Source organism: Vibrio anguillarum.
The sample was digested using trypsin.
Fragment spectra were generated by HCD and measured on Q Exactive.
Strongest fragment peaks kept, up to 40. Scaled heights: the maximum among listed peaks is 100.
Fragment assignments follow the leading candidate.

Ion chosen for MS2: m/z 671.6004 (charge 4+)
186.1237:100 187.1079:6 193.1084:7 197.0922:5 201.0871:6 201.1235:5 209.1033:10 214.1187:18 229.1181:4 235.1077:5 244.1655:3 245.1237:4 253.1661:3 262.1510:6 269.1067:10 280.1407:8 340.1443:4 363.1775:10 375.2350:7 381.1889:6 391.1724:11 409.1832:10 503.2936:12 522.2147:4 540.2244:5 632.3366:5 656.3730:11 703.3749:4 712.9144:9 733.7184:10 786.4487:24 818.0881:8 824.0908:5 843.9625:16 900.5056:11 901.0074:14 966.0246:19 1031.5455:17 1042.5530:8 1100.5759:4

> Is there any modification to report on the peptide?
Modifications to report: none.

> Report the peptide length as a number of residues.
Residue count: 23.

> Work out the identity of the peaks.
186.1237 a2+, 786.4487 y13++, 966.0246 y16++, 214.1187 b2+, 1031.5455 y17++, 843.9625 y14++, 901.0074 y15++ isotope, 503.2936 y4+, 900.5056 y15++, 656.3730 y11++, 269.1067 int. HM, 209.1033 int. AH, 733.7184 y18+++, 409.1832 int. EAAH, 712.9144 y12++, 1042.5530 y9+, 280.1407 int. AAH, 375.2350 y3+, 201.0871 int. EA, 262.1510 y2+, 824.0908 y21+++, 632.3366 y5+, 197.0922 b2-NH3+, 201.1235 int. IS, 340.1443 int. AHM, 245.1237 y2-NH3+, 703.3749 y6+, 229.1181 int. VE

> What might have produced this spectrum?
NVEAAHMMIDFLLRPEIAEQISR
Posterior probability: 0.99
Other contenders: none in contention

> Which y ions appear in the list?
y2, y3, y4, y5, y6, y9, y11, y12, y13, y14, y15, y16, y17, y18 and y21.

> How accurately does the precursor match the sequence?
The m/z should be 671.5978 in theory, so the error is +3.8 ppm.